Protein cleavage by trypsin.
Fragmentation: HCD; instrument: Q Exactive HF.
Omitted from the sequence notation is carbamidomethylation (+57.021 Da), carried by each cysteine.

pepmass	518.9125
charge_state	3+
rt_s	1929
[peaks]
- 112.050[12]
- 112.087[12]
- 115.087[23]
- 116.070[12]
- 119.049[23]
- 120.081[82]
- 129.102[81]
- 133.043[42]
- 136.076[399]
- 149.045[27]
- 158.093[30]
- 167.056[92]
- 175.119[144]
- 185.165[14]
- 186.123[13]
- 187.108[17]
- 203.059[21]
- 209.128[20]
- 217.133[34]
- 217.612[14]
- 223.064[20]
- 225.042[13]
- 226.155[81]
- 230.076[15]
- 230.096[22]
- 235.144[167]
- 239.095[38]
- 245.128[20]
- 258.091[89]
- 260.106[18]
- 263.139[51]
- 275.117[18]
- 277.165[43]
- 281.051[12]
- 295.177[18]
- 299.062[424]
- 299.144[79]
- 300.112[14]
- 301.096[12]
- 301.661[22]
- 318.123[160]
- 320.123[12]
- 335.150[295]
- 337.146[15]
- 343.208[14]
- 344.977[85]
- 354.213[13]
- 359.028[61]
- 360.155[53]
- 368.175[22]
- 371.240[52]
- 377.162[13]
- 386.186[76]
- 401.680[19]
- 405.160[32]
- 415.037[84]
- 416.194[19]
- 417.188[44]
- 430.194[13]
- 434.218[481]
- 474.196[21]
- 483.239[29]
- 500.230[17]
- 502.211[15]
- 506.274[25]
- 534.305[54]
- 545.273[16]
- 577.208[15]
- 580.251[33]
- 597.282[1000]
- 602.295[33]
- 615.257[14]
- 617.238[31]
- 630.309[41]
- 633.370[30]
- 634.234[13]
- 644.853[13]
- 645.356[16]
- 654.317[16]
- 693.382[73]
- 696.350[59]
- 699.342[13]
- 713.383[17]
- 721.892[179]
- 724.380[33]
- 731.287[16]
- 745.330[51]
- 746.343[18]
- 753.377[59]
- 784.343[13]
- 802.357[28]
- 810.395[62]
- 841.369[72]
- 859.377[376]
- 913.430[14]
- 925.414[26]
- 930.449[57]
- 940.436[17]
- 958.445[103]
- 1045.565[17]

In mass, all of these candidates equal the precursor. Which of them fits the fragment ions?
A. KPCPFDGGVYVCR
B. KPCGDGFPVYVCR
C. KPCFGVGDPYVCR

KPCPFDGGVYVCR, candidate A. The b and y ions that match come to 20 for A, 13 for B and 9 for C.

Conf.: 99%
Annotated peaks: imm(R-NH3) 112.09, imm(F) 120.08, imm(C(cam)) 133.04, imm(Y) 136.08, y(1)-NH3 158.09, y(1) 175.12, b(2)-NH3 209.13, internal PF-CO 217.13, y(3)^2+ 217.61, b(2) 226.16, internal DGG 230.08, internal PC-CO 230.10, internal VY-CO 235.14, internal PF 245.13, internal PC 258.09, internal VC 260.11, internal VY 263.14, y(4)^2+ 299.14, y(2)-NH3 318.12, internal FDG 320.12, y(2) 335.15, internal PFD 360.16, b(3)-H2O 368.18, b(3) 386.19, b(7)^2+ 401.68, internal CPF 405.16, y(3)-NH3 417.19, b(8)^2+ 430.19, y(3) 434.22, internal PFDGG 474.20, b(4) 483.24, internal PCPF 502.21, y(4)-NH3 580.25, y(4) 597.28, internal PCPFD 617.24, b(5) 630.31, y(5) 696.35, b(6) 745.33, y(6) 753.38, b(7)-H2O 784.34, b(7) 802.36, y(7) 810.40, b(8)-H2O 841.37, b(8) 859.38, y(8) 925.41, a(9) 930.45, b(9)-H2O 940.44, b(9) 958.45